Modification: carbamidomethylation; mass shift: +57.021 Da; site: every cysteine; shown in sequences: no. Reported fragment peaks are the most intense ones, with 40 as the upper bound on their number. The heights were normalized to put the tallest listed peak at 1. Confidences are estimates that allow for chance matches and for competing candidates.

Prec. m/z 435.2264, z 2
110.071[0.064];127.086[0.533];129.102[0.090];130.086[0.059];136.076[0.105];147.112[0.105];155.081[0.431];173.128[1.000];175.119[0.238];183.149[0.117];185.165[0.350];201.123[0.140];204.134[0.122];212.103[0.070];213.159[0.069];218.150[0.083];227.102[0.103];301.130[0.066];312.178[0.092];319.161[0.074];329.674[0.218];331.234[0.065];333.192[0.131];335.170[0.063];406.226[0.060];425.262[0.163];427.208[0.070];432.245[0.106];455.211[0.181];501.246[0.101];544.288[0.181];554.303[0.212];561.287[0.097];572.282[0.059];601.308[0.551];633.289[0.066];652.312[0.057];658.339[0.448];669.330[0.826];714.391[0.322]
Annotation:
  173.128 a2
  669.330 y5
  175.119 y1
  425.262 y3
  201.123 b2
  312.178 y2
  110.071 Imm-H
  335.170 y5++
Candidate: SIEDLHR
How sure: 0.75
Competing matches: SLEDIHR (0.10)
Measured neutral mass: 868.438 Da

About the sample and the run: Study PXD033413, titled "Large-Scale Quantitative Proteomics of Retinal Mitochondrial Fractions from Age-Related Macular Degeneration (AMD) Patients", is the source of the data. The origin of the sample is Homo sapiens. Digestion protease: trypsin. Instrument | Orbitrap Fusion Lumos.